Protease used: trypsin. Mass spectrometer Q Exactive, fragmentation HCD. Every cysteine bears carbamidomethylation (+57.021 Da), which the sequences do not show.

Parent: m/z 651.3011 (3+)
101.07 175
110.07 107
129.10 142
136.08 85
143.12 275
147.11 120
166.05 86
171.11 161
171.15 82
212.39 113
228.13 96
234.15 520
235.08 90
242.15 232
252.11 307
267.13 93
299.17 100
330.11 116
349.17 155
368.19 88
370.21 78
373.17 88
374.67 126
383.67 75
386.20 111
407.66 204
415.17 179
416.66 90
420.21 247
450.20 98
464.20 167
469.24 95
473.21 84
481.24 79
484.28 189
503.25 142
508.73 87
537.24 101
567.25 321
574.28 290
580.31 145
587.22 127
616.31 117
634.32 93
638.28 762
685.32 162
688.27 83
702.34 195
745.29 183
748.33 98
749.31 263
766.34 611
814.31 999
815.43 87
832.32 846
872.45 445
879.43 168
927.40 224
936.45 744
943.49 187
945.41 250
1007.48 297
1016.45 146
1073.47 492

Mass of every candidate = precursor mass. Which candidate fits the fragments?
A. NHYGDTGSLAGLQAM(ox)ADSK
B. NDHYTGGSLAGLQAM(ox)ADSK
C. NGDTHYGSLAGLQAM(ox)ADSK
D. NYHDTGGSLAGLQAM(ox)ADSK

A, peptide NHYGDTGSLAGLQAM(ox)ADSK. b and y ion matches: 24 for A, 21 for B, 21 for C and 22 for D.

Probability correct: 99%
Ion assignments: 101.07 is immonium Q; 110.07 is immonium H; 129.10 is y1-H2O; 136.08 is immonium Y; 143.12 is int. GL-CO; 147.11 is y1; 171.11 is int. GL; 234.15 is y2; 235.08 is b2-NH3; 242.15 is int. LQ; 252.11 is b2; 299.17 is int. GLQ; 349.17 is y3; 370.21 is int. AGLQ; 374.67 is y7-H2O^2; 383.67 is y7^2; 407.66 is b8-H2O^2; 415.17 is b3; 416.66 is b8^2; 420.21 is y4; 464.20 is b9-H2O^2; 473.21 is b9^2; 503.25 is y5-CH4SO; 508.73 is b10^2; 537.24 is b11^2; 567.25 is y5; 574.28 is y6-CH4SO; 587.22 is b5; 638.28 is y6; 688.27 is b6; 702.34 is y7-CH4SO; 745.29 is b7; 748.33 is y7-H2O; 749.31 is y7-NH3; 766.34 is y7; 814.31 is b8-H2O; 815.43 is y8-CH4SO; 832.32 is b8; 872.45 is y9-CH4SO; 879.43 is y8; 927.40 is b9-H2O; 936.45 is y9; 943.49 is y10-CH4SO; 945.41 is b9; 1007.48 is y10; 1016.45 is b10; 1073.47 is b11